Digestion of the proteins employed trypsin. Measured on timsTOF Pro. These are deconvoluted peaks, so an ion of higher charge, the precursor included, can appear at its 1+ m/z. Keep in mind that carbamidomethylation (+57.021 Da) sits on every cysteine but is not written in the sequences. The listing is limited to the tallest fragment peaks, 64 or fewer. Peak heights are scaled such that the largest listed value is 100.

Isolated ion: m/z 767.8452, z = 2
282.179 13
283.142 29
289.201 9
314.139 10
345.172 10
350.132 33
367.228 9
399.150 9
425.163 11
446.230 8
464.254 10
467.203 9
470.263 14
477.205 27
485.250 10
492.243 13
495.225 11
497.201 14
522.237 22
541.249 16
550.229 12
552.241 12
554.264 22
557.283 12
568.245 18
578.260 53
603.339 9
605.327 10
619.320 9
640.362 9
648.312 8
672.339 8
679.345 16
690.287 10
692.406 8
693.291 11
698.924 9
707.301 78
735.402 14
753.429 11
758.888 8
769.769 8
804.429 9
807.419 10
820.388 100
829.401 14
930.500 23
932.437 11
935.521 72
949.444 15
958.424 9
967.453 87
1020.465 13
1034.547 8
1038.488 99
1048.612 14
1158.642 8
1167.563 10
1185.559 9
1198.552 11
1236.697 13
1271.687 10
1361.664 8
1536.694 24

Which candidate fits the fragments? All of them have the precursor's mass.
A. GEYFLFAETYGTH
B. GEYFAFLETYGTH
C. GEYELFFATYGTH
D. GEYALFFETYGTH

Candidate B.

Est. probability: 99%
Interpreted peaks: y4 = 477.205, y5 = 578.260, y6 = 707.301, y7 = 820.388, y8 = 967.453, y9 = 1038.488, y10 = 1185.559, b3 = 350.132, b4 = 497.201, b5 = 568.245, y8-H2O = 949.444, y9-H2O = 1020.465, y10-H2O = 1167.563, b5-H2O = 550.229